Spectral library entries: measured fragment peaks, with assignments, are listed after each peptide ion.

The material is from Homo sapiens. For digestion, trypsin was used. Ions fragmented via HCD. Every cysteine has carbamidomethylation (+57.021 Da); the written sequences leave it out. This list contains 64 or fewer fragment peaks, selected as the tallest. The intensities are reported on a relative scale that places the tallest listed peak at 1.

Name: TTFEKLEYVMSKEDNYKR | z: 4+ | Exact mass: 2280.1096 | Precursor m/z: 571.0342
MZ RA assignment
120.081 0.208 imm(F)
129.102 0.354
130.086 0.371
136.076 0.414 imm(Y)
157.097 0.197
175.107 0.476 a(2)
175.120 0.082 y(1)
203.103 0.277 b(2)
213.992 0.069
216.134 0.061 SK internal
233.128 0.058
240.134 0.057
249.122 0.157 TF internal
261.121 0.054
274.012 0.240
284.009 0.433
429.978 0.068
444.657 0.293
453.663 0.177
453.977 0.089
465.197 0.222
476.746 0.160 y(7)^2
478.233 0.065 y(11)^3
479.967 0.054
489.180 0.605
507.969 0.060
520.261 0.322 y(8)^2
520.509 0.079 y(16)^4
520.764 0.345 y(8)^2+i
526.190 0.071
526.688 0.076
535.193 0.362
535.697 0.377
555.526 0.343
555.774 0.205
580.320 0.085 y(4)
585.780 0.584 y(9)^2
601.642 0.251 y(14)^3
602.216 0.062
612.199 0.086
635.313 0.319 y(10)^2
638.651 0.083
644.654 0.150 y(15)^3
648.236 0.079
676.233 0.222
688.008 0.065
693.678 1.000 y(16)^3
716.847 0.243 y(11)^2
717.237 0.075
721.355 0.066
727.359 0.190 y(17)^3
728.020 0.144
781.367 0.226 y(12)^2
824.388 0.248 y(6)
837.914 0.286 y(13)^2
849.441 0.061 b(7)
880.306 0.148
901.958 0.073 y(14)^2
902.454 0.212
952.478 0.061 y(7)
953.480 0.075
1012.498 0.085 b(8)
1039.511 0.079 y(8)
1170.544 0.078 y(9)
Confidence: 99%

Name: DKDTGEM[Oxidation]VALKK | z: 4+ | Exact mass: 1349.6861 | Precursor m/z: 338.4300
MZ RA assignment
111.118 0.046
120.081 0.442
122.082 0.362
129.103 0.927 y(1)-18
130.087 0.169 y(1)-17
147.113 0.319 y(1)
155.082 0.059
157.084 0.061
157.134 0.052
159.077 0.066
167.082 0.066
175.119 0.115
177.103 0.047
177.593 0.075
178.084 0.053
186.598 0.126
187.072 0.066
189.087 0.047
191.067 0.054
195.077 0.135
205.098 0.233
207.603 0.077
209.093 0.114
215.139 0.263
216.609 0.169
226.121 0.096 b(2)-18
233.078 0.048
242.187 0.123
243.135 0.072
244.130 0.068 b(2)
253.142 0.165
254.984 0.117
257.198 0.051 y(2)-18
259.075 0.165
275.208 0.237 y(2)
293.077 0.055
298.687 0.051
306.161 0.243
317.178 0.051
321.222 0.144 y(6)-64^2
341.146 0.069 b(3)-18
353.221 0.234 y(6)^2
358.143 0.149
359.158 0.134 b(3)
376.738 0.409
388.293 0.280 y(3)
396.241 0.054
408.738 0.432 y(7)-18^2
414.254 0.135 y(8)-64^2
428.239 0.051
435.204 0.613
442.197 0.156 b(4)-18
446.255 0.217 y(8)^2
459.330 0.449 y(4)
460.205 0.066 b(4)
490.272 0.055
499.216 0.070 b(5)-18
546.235 0.152
558.398 0.298 y(5)
561.306 0.060
564.247 1.000
578.293 0.076
641.434 0.047 y(6)-64
705.439 0.061 y(6)
Confidence: 99%

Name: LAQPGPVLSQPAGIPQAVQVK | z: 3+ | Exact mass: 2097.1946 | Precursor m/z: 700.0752
MZ RA assignment
147.113 0.024 y(1)
157.133 0.028 a(2)
169.097 0.048 PA internal
185.129 0.064 b(2)
216.098 0.034 SQ internal
226.118 0.181 QP internal
297.156 0.052 AQP internal
311.207 0.124
313.187 0.100 b(3)
323.207 0.043
339.203 0.060 IPQ internal
351.203 0.081 PGPV internal
357.213 0.026 y(3)-17
368.229 0.028
374.240 0.049 y(3)
385.231 0.242 y(7)^2
396.225 0.051 GIPQ internal
403.197 0.023
436.292 0.028
462.238 0.038
464.288 0.113 PGPVL internal
467.260 0.031 b(5)
473.308 0.025 y(4)
507.243 0.030
524.282 0.079 PQAVQ internal
533.308 0.025
544.346 0.071 y(5)
551.319 0.033 PGPVLS internal
554.333 0.075 y(11)^2
575.318 0.032
594.272 0.072
623.351 0.064 PQAVQV internal
661.367 0.053
662.360 0.029
663.381 0.127 b(7)
669.298 0.033
672.406 0.037 y(6)
679.376 0.118
707.354 0.066
734.415 0.029
769.457 1.000 y(7)
776.466 0.086 b(8)
807.432 0.024
820.443 0.049
845.487 0.025 b(9)-18
847.467 0.032
863.500 0.044 b(9)
882.543 0.025 y(8)
885.377 0.034
886.421 0.091
893.517 0.065 y(18)^2
904.488 0.064
934.951 0.034
939.565 0.141 y(9)
961.549 0.023
973.549 0.034 b(10)-18
974.549 0.039 b(10)-18+i
991.556 0.177 b(10)
991.995 0.054
1010.600 0.039 y(10)
1017.574 0.062
1107.653 0.287 y(11)
1199.643 0.022 b(13)-17
1216.669 0.099 b(13)
Confidence: 99%